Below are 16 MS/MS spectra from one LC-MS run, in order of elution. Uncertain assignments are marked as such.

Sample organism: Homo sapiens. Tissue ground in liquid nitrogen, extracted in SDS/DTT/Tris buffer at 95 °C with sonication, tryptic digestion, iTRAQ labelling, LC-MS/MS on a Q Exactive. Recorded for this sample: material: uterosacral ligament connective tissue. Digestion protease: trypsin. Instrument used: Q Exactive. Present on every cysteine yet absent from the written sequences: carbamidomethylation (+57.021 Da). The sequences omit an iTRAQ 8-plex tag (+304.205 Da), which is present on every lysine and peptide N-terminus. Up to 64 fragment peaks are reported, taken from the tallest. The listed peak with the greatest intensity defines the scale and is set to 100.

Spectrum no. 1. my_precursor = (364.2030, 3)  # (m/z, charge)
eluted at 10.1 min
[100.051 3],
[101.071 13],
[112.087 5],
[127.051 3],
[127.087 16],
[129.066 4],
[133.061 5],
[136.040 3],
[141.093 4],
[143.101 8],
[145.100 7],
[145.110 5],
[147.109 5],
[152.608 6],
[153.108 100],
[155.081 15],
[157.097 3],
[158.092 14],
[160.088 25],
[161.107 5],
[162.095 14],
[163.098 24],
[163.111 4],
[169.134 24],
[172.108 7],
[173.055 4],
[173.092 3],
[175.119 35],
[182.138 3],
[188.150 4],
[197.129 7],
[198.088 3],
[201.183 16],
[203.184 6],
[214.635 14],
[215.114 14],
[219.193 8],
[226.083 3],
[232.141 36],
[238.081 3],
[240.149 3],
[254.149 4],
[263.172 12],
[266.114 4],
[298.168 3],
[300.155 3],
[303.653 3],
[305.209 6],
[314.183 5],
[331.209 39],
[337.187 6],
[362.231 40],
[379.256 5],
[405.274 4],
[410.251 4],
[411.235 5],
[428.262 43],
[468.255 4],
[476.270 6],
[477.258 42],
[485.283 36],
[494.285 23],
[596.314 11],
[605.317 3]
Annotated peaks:
m/z 175.119: y1
m/z 232.141: y2
m/z 331.209: y3
m/z 428.262: y4
m/z 214.635: y4^2+
m/z 485.283: y5
m/z 362.231: b1
m/z 477.258: b2
m/z 605.317: b3
m/z 158.092: y1-17
m/z 215.114: y2-17
m/z 314.183: y3-17
m/z 410.251: y4-18
m/z 411.235: y4-17
m/z 468.255: y5-17
m/z 596.314: y6-17
m/z 127.087: internal-GP-28
m/z 155.081: internal-GP
m/z 157.097: internal-VG
m/z 169.134: internal-PV-28
m/z 197.129: internal-PV
m/z 254.149: internal-GPV
m/z 101.071: Q immonium
m/z 112.087: R-17 immonium
Match: GDQGPVGR via the M+1 peak 99%

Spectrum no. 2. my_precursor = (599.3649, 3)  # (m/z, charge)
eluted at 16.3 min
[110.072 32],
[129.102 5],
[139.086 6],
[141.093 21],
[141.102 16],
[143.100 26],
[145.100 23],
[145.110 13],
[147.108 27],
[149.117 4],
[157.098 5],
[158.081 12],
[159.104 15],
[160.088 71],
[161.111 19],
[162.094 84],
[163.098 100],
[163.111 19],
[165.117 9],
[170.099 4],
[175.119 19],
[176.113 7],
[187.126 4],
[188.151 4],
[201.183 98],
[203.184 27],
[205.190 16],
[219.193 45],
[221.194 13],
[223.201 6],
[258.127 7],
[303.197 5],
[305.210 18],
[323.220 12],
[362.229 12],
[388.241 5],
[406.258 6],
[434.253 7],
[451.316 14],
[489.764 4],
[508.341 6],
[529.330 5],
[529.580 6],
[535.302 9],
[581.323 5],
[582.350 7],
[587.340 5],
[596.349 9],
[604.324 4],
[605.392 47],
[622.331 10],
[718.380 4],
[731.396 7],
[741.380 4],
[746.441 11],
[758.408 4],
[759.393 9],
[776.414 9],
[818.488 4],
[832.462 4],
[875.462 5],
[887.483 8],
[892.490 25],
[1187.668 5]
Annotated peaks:
m/z 451.316: y1
m/z 508.341: y2
m/z 605.392: y3
m/z 303.197: y3^2+
m/z 406.258: b1
m/z 535.302: b2
m/z 622.331: b3
m/z 759.393: b4
m/z 596.349: b5^2+
m/z 604.324: b3-18
m/z 741.380: b4-18
m/z 587.340: b5-18^2+
m/z 731.396: a4
m/z 110.072: H immonium
m/z 305.210: tag ion
Match: TESHKPGK 99%

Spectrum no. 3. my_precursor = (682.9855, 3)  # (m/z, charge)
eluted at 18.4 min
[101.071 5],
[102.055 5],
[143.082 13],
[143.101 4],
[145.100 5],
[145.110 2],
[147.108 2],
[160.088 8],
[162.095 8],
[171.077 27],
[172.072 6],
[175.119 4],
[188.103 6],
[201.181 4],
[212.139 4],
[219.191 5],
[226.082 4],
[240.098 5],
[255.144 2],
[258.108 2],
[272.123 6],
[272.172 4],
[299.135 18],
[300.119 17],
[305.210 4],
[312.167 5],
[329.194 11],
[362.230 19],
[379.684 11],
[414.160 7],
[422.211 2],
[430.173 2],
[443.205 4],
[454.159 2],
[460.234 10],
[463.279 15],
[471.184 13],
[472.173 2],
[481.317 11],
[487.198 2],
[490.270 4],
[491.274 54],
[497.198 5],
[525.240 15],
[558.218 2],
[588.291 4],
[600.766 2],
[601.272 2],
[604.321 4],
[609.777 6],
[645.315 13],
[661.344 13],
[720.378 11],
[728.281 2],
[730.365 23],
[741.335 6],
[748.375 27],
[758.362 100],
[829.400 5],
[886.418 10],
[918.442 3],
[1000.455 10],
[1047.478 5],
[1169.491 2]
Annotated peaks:
m/z 175.119: y1
m/z 272.172: y2
m/z 329.194: y3
m/z 460.234: y4
m/z 588.291: y5
m/z 645.315: y6
m/z 758.362: y7
m/z 379.684: y7^2+
m/z 829.400: y8
m/z 886.418: y9
m/z 1000.455: y10
m/z 362.230: b1
m/z 491.274: b2
m/z 604.321: b3
m/z 661.344: b4
m/z 748.375: b5
m/z 918.442: b7
m/z 1047.478: b8
m/z 255.144: y2-17
m/z 312.167: y3-17
m/z 443.205: y4-17
m/z 741.335: y7-17
m/z 1169.491: y12-17
m/z 730.365: b5-18
m/z 463.279: a2
m/z 720.378: a5
m/z 143.082: internal-P[+15.9949]G-28
m/z 171.077: internal-P[+15.9949]G
m/z 172.072: internal-NG
m/z 240.098: internal-P[+15.9949]GS-18
m/z 258.108: internal-P[+15.9949]GS
m/z 299.135: internal-P[+15.9949]GQ
m/z 300.119: internal-EP[+15.9949]G
m/z 414.160: internal-P[+15.9949]GEN
m/z 430.173: internal-P[+15.9949]GQM
m/z 471.184: internal-P[+15.9949]GENG
m/z 487.198: internal-P[+15.9949]GQMG
m/z 101.071: Q immonium
m/z 102.055: E immonium
m/z 305.210: tag ion
Match: GEP[+15.9949]GSP[+15.9949]GENGAP[+15.9949]GQMGPR 75%

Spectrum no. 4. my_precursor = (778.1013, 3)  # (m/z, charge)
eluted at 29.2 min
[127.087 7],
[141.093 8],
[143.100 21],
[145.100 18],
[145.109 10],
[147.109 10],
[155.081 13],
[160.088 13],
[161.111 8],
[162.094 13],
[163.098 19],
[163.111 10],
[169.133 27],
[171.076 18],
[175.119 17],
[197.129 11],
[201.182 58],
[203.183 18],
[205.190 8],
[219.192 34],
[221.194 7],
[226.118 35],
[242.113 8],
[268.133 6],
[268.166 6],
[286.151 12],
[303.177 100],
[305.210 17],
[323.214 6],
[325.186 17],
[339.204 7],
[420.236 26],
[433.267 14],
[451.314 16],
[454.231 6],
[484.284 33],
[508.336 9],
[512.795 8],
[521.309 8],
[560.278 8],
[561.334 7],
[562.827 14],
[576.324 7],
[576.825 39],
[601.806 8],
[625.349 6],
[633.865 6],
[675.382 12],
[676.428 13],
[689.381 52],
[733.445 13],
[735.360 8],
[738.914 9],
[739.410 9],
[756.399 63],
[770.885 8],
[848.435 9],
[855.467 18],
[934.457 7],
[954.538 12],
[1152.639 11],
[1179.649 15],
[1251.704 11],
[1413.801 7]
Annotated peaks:
m/z 175.119: y1
m/z 303.177: y2
m/z 560.278: y5
m/z 756.399: y7
m/z 855.467: y8
m/z 954.538: y9
m/z 1179.649: y11
m/z 420.236: b1
m/z 484.284: b3^2+
m/z 512.795: b4^2+
m/z 1152.639: b5
m/z 576.825: b5^2+
m/z 625.349: b6^2+
m/z 689.381: b7^2+
m/z 738.914: b8^2+
m/z 286.151: y2-17
m/z 169.133: internal-VP-28
m/z 197.129: internal-VP
m/z 226.118: internal-QP
m/z 268.166: internal-PVA
m/z 325.186: internal-PQV
m/z 339.204: internal-PVAA
m/z 454.231: internal-PVAAD
m/z 521.309: internal-PQVVP
m/z 305.210: tag ion
m/z 739.410: b8^2+ 13C
Match: DKDGQPQVVPVAADQR via the M+1 peak 99%

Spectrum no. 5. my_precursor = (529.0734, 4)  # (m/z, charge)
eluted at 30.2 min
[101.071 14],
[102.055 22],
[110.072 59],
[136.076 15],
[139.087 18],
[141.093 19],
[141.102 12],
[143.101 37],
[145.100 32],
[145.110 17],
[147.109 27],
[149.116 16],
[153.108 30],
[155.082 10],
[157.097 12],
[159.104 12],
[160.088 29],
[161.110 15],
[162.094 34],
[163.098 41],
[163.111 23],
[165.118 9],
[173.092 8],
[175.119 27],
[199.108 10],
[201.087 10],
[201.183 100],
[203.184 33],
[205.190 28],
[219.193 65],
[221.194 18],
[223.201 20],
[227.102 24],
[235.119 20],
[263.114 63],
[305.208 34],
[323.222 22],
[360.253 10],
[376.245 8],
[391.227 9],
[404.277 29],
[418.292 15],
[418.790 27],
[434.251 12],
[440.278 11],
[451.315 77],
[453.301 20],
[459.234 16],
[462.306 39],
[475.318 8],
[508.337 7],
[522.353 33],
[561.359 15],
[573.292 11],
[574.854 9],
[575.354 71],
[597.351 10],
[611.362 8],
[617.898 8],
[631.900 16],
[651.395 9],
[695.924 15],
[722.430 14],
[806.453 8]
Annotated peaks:
m/z 451.315: y1
m/z 522.353: y2
m/z 651.395: y3
m/z 722.430: y4
m/z 404.277: b1
m/z 418.790: b2^2+
m/z 462.306: b3^2+
m/z 575.354: b5^2+
m/z 631.900: b6^2+
m/z 695.924: b7^2+
m/z 453.301: b3-18^2+
m/z 101.071: Q immonium
m/z 102.055: E immonium
m/z 305.208: tag ion
Match: VKSPELQAEAK via the M+1 peak 99%

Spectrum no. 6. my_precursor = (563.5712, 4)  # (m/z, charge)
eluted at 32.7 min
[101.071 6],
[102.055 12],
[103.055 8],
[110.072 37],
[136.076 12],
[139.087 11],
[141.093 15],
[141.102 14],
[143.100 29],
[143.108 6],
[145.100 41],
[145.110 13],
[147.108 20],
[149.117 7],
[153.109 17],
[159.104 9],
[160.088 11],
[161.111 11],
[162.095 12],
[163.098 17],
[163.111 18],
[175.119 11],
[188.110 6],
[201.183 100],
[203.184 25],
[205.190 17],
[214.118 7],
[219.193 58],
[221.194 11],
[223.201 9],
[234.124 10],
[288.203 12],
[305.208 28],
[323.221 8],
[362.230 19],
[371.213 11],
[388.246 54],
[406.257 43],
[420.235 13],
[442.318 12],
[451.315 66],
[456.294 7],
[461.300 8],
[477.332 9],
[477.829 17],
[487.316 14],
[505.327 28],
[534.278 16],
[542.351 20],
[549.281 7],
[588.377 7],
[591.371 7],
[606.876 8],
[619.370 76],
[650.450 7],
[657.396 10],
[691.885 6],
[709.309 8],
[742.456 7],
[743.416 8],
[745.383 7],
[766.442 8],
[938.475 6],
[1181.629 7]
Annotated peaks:
m/z 451.315: y1
m/z 442.318: y2^2+
m/z 477.829: y3^2+
m/z 542.351: y4^2+
m/z 606.876: y5^2+
m/z 657.396: y6^2+
m/z 743.416: y8^2+
m/z 406.257: b1
m/z 505.327: b2
m/z 619.370: b3
m/z 766.442: b4
m/z 938.475: b6
m/z 487.316: b2-18
m/z 477.332: a2
m/z 591.371: a3
m/z 102.055: E immonium
Match: TVNFGDTEEAKK 99%

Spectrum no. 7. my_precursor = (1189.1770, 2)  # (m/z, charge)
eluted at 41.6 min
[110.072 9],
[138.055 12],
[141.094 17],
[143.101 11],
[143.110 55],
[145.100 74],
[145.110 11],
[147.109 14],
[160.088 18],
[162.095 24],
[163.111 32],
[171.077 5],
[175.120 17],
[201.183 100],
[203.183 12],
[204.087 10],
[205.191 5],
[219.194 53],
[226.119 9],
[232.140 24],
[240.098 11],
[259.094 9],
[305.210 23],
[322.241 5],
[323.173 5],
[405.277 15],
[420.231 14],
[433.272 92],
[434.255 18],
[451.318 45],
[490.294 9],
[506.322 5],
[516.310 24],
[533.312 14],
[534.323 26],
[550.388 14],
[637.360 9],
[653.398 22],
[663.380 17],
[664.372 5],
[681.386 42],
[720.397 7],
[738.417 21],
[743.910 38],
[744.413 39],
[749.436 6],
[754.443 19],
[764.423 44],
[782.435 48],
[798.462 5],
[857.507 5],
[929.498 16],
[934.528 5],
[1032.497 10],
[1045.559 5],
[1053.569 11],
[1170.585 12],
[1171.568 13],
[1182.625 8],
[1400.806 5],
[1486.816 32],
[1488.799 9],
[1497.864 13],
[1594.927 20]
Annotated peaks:
m/z 451.318: y1
m/z 550.388: y2
m/z 1400.806: y9
m/z 1497.864: y10
m/z 749.436: y10^2+
m/z 1594.927: y11
m/z 433.272: b1
m/z 534.323: b2
m/z 681.386: b3
m/z 782.435: b4
m/z 516.310: b2-18
m/z 663.380: b3-18
m/z 764.423: b4-18
m/z 405.277: a1
m/z 506.322: a2
m/z 653.398: a3
m/z 754.443: a4
m/z 323.173: internal-PPQ
m/z 533.312: internal-PPPQL
m/z 305.210: tag ion
Match: QTFTPPPQLQQQQVK via the M+1 peak 99%

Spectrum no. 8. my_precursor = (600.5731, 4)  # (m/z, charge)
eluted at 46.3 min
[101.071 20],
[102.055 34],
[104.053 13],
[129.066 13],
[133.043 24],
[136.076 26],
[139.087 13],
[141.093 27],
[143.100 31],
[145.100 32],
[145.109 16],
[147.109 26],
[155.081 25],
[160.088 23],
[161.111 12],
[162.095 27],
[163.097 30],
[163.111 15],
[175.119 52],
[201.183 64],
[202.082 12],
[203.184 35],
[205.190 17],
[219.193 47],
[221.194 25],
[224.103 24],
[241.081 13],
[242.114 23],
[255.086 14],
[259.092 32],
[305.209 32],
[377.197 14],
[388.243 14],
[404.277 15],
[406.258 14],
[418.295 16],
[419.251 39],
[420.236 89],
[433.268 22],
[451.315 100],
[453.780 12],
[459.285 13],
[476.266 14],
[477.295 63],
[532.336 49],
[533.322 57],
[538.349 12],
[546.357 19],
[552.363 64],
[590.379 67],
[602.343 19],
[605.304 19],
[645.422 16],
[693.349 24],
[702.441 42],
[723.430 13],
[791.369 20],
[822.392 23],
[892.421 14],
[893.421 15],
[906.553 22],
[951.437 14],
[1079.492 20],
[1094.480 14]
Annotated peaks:
m/z 451.315: y1
m/z 552.363: y2
m/z 906.553: y6
m/z 453.780: y6^2+
m/z 420.236: b1
m/z 533.322: b2
m/z 693.349: b3
m/z 822.392: b4
m/z 951.437: b5
m/z 1079.492: b6
m/z 602.343: y9-17^2+
m/z 224.103: internal-PGS-18
m/z 242.114: internal-PGS
m/z 101.071: Q immonium
m/z 102.055: E immonium
m/z 133.043: C(cam) immonium
m/z 305.209: tag ion
Match: DICEEQVNSLPGSITK via the M+1 peak 95%

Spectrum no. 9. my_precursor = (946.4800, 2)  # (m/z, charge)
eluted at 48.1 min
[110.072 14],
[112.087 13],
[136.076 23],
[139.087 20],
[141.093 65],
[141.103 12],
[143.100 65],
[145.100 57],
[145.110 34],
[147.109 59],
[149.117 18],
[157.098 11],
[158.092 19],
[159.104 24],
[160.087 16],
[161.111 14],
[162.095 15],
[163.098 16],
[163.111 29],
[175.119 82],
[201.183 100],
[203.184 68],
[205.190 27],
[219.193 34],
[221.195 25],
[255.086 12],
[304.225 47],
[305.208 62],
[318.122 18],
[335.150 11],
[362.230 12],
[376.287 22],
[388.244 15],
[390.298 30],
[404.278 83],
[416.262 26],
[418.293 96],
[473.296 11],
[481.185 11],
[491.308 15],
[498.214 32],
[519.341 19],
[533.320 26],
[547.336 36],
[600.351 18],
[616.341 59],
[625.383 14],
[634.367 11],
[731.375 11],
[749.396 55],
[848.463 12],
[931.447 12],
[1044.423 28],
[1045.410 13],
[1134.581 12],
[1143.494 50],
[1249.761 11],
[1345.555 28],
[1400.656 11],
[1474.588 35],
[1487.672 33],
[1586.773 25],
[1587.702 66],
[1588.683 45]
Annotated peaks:
m/z 175.119: y1
m/z 416.262: y4
m/z 616.341: y6
m/z 731.375: y7
m/z 931.447: y9
m/z 1400.656: y13
m/z 1487.672: y14
m/z 404.278: b1
m/z 491.308: b2
m/z 158.092: y1-17
m/z 473.296: b2-18
m/z 376.287: a1
m/z 112.087: R-17 immonium
Match: VSGPWEEADAEAVAR via the M+1 peak 99%

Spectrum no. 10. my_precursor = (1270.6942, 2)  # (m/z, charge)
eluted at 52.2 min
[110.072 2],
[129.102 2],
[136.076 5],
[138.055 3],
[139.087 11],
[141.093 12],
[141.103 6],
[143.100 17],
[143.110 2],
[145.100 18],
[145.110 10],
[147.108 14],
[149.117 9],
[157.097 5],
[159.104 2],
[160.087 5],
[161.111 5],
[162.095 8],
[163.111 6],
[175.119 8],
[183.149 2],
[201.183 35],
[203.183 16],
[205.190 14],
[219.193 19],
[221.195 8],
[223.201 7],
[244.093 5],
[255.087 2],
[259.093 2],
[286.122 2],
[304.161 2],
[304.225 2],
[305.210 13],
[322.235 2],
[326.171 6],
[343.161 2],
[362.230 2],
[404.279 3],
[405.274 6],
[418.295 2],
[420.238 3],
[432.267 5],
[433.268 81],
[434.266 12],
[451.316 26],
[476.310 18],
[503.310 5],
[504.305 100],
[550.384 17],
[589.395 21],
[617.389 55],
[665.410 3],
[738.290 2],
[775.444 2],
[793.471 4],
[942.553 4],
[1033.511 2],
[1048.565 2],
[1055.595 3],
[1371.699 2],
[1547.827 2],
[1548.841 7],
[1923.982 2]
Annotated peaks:
m/z 451.316: y1
m/z 550.384: y2
m/z 665.410: y3
m/z 793.471: y4
m/z 1055.595: y6
m/z 433.268: b1
m/z 504.305: b2
m/z 617.389: b3
m/z 942.553: b6
m/z 1371.699: b10
m/z 405.274: a1
m/z 476.310: a2
m/z 589.395: a3
m/z 244.093: internal-EN
m/z 326.171: internal-PLD
m/z 343.161: internal-VQD
m/z 136.076: Y immonium
m/z 305.210: tag ion
Match: QAIPLDENEGIYVQDVK via the M+1 peak 98%

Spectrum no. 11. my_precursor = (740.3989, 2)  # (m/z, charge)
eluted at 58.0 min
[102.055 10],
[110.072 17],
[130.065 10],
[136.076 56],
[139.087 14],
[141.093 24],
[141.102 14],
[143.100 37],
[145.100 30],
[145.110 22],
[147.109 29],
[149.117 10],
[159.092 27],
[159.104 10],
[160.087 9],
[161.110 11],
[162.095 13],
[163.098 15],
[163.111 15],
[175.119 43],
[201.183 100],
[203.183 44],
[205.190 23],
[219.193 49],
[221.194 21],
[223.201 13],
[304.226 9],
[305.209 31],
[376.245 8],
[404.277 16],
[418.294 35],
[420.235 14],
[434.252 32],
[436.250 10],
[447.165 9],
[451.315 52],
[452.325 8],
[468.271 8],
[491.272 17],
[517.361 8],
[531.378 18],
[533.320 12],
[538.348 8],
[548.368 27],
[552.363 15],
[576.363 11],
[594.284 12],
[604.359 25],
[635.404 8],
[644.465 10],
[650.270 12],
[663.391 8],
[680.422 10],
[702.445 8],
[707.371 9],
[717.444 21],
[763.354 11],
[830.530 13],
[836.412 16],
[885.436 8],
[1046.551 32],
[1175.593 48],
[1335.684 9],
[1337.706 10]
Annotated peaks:
m/z 175.119: y1
m/z 650.270: y4
m/z 763.354: y5
m/z 1046.551: y8
m/z 434.252: b1
m/z 491.272: b2
m/z 604.359: b3
m/z 717.444: b4
m/z 830.530: b5
m/z 447.165: y3-17
m/z 576.363: a3
m/z 102.055: E immonium
m/z 159.092: W immonium
Match: EGLLLWCQ[+0.9840]R 99%

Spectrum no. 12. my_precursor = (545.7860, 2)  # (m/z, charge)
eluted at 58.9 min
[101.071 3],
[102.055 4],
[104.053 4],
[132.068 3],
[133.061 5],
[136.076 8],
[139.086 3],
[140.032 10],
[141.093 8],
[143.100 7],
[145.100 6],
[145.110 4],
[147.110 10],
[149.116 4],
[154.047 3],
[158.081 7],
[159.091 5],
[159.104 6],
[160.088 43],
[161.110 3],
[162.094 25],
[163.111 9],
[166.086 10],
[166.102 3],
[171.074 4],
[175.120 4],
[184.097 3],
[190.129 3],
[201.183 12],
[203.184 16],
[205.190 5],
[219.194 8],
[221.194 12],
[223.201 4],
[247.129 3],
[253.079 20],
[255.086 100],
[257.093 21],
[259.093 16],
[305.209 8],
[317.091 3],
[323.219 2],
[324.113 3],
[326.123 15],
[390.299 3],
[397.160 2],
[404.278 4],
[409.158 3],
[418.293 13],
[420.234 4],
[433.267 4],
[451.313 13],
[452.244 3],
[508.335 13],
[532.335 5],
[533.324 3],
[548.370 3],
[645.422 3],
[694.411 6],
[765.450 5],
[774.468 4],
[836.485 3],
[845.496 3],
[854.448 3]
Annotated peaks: none made
Match: none found

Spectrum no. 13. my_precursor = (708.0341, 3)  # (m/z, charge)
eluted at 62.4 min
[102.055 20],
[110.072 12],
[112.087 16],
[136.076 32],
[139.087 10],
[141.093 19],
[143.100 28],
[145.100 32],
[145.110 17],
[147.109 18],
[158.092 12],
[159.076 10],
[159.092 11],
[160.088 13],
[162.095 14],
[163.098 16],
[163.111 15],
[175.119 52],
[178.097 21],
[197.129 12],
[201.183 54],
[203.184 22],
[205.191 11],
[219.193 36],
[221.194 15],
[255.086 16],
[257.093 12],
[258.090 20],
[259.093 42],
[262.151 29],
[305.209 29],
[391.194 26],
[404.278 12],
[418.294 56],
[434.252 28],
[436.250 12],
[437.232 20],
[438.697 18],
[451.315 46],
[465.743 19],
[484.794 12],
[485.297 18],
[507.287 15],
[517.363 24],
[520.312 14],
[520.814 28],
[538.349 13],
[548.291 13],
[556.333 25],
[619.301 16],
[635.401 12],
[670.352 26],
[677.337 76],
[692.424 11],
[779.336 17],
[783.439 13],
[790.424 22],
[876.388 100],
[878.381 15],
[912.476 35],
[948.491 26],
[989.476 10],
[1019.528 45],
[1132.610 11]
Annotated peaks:
m/z 175.119: y1
m/z 262.151: y2
m/z 391.194: y3
m/z 619.301: y5
m/z 779.336: y6
m/z 876.388: y7
m/z 438.697: y7^2+
m/z 989.476: y8
m/z 434.252: b1
m/z 548.291: b2
m/z 677.337: b3
m/z 790.424: b4
m/z 948.491: b6
m/z 1019.528: b7
m/z 1132.610: b8
m/z 158.092: y1-17
m/z 102.055: E immonium
m/z 112.087: R-17 immonium
Match: ENEITGALLPCLDESR via the M+1 peak 99%

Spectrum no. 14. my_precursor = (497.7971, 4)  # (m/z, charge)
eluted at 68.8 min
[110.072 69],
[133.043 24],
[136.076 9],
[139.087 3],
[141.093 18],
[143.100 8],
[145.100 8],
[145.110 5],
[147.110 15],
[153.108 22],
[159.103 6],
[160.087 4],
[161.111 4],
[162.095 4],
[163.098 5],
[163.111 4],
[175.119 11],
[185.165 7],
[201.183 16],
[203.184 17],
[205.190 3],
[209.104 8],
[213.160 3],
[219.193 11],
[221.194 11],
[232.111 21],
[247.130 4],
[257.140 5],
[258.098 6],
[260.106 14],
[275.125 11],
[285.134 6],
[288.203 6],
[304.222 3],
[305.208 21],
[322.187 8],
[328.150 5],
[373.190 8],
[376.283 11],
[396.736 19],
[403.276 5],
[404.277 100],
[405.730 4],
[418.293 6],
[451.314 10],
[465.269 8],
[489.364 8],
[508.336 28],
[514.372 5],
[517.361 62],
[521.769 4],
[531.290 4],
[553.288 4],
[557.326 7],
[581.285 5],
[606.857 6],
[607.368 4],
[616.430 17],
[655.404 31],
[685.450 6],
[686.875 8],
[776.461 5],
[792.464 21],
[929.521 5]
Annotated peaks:
m/z 451.314: y1
m/z 508.336: y2
m/z 655.404: y3
m/z 792.464: y4
m/z 396.736: y4^2+
m/z 929.521: y5
m/z 465.269: y5^2+
m/z 557.326: y7^2+
m/z 606.857: y8^2+
m/z 686.875: y9^2+
m/z 404.277: b1
m/z 517.361: b2
m/z 616.430: b3
m/z 776.461: b4
m/z 376.283: a1
m/z 489.364: a2
m/z 185.165: internal-LV-28
m/z 209.104: internal-AH
m/z 213.160: internal-LV
m/z 232.111: internal-VC-28
m/z 247.130: internal-HH-28
m/z 257.140: internal-HF-28
m/z 260.106: internal-VC
m/z 275.125: internal-HH
m/z 285.134: internal-HF
m/z 322.187: internal-LAH
m/z 373.190: internal-LVC
m/z 110.072: H immonium
m/z 133.043: C(cam) immonium
m/z 305.208: tag ion
Match: VLVCVLAHHFGK 99%

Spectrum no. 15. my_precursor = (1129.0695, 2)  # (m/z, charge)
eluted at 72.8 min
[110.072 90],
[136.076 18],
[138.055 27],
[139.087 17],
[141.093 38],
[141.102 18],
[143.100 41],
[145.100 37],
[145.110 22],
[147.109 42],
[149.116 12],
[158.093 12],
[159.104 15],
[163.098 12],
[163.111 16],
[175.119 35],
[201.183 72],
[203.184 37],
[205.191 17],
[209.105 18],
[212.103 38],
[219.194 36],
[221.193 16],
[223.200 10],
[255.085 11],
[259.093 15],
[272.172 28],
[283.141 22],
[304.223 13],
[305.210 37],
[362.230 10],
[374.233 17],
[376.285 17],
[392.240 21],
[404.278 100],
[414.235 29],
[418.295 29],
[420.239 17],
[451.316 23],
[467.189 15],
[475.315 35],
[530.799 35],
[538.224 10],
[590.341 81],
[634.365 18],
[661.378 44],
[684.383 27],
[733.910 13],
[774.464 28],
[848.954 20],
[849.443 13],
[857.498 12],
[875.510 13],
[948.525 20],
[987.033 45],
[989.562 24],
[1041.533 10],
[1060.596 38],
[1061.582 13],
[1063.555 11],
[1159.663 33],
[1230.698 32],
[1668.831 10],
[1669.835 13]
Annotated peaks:
m/z 414.235: y4
m/z 404.278: b1
m/z 475.315: b2
m/z 590.341: b3
m/z 661.378: b4
m/z 774.464: b5
m/z 875.510: b6
m/z 989.562: b7
m/z 1060.596: b8
m/z 1159.663: b9
m/z 1230.698: b10
m/z 684.383: b11^2+
m/z 733.910: b12^2+
m/z 848.954: b14^2+
m/z 857.498: b6-18
m/z 376.285: a1
m/z 283.141: internal-PNA
m/z 467.189: internal-HVDD
m/z 110.072: H immonium
m/z 305.210: tag ion
Match: VADALTNAVAHVDDM[+15.9949]PNAL 98%

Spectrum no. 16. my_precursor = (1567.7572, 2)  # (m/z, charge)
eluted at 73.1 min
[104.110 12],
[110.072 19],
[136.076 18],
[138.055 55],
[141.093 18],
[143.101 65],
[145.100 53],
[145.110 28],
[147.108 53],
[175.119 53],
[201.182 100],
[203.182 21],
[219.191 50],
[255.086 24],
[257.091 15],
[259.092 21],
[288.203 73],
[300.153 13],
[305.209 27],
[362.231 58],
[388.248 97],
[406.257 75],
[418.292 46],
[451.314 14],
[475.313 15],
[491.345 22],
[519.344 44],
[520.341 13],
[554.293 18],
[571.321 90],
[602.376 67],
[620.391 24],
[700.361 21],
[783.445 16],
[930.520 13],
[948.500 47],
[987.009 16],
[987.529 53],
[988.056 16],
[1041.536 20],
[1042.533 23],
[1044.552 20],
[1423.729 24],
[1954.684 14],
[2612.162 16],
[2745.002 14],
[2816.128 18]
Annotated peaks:
m/z 175.119: y1
m/z 288.203: y2
m/z 571.321: y5
m/z 700.361: y6
m/z 1423.729: y12
m/z 406.257: b1
m/z 519.344: b2
m/z 620.391: b3
m/z 783.445: b4
m/z 930.520: b5
m/z 1044.552: b6
m/z 554.293: y5-17
m/z 602.376: b3-18
m/z 491.345: a2
m/z 136.076: Y immonium
Match: TLTYFNYDQSGDFQTVTFEGPEIR via the M+2 peak 85%